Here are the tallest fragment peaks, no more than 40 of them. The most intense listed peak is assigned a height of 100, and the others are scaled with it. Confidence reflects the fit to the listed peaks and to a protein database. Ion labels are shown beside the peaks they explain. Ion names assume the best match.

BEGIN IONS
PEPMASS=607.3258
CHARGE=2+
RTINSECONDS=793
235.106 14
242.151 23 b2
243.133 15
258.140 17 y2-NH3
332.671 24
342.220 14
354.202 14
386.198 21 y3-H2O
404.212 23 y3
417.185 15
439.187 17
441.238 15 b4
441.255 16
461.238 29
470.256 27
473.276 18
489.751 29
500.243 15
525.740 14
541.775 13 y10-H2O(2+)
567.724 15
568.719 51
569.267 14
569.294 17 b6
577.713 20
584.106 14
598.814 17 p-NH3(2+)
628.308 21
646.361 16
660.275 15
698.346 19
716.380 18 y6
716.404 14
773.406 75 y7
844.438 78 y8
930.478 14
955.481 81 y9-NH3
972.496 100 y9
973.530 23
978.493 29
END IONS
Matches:
1) LQQAGAQLEQK - firm, 99%
PTMs: none | Molecular formula: C51H88N16O18 | Calculated mass: 1212.6463 Da | Precursor error: -7.6 ppm | Share of listed intensity explained: 49% | Bonds covered: 6 of 10 | Precursor neutral mass: 1212.637 Da | Stretches of unproven order: L1-Q2, Q7-L8, E9-K11

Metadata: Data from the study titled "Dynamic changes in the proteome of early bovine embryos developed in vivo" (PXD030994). Source organism: Bos taurus. Recorded for this sample: strain: Holstein (donor dams); material: pooled embryos; setting: developed in vivo; time: blastocyst. For digestion, trypsin was used. The peptides were measured on timsTOF Pro.